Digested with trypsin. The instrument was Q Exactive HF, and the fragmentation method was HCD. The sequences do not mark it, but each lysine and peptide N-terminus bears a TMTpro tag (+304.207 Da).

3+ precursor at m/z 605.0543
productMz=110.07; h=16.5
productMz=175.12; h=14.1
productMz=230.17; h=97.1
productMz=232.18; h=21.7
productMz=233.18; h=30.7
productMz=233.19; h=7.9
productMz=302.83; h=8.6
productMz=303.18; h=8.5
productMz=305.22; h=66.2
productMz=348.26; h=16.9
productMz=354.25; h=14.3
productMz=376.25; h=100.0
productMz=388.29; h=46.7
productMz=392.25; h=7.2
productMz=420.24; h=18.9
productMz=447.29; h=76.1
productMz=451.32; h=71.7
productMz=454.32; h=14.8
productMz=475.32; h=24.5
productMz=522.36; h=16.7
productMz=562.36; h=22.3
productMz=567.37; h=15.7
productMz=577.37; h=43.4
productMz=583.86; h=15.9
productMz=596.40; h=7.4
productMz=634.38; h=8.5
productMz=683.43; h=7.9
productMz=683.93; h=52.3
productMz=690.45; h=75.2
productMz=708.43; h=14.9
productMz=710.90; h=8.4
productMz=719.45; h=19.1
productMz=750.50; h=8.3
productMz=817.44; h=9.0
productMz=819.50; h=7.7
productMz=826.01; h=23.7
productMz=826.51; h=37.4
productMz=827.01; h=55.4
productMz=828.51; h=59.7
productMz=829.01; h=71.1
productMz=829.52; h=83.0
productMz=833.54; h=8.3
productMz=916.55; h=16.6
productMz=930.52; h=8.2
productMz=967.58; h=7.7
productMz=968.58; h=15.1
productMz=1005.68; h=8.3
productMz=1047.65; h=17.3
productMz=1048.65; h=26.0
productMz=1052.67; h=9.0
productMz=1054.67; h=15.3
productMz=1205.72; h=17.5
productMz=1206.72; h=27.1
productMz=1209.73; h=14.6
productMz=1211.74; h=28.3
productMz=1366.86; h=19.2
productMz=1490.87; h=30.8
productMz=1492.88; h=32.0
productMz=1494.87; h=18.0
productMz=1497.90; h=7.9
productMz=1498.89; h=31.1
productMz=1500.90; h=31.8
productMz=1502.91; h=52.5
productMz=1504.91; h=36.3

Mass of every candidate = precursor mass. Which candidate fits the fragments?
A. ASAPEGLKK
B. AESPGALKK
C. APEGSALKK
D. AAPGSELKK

Select D (AAPGSELKK). For the b and y ions, the match counts are 5 for A, 5 for B, 5 for C and 8 for D.

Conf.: 95%
Explained peaks: 305.22 = tag ion; 348.26 = a1; 376.25 = b1; 447.29 = b2; 451.32 = y1; 683.93 = y7^2; 719.45 = y8^2; 817.44 = b6; 916.55 = int PGSELK; 930.52 = b7; 1366.86 = y7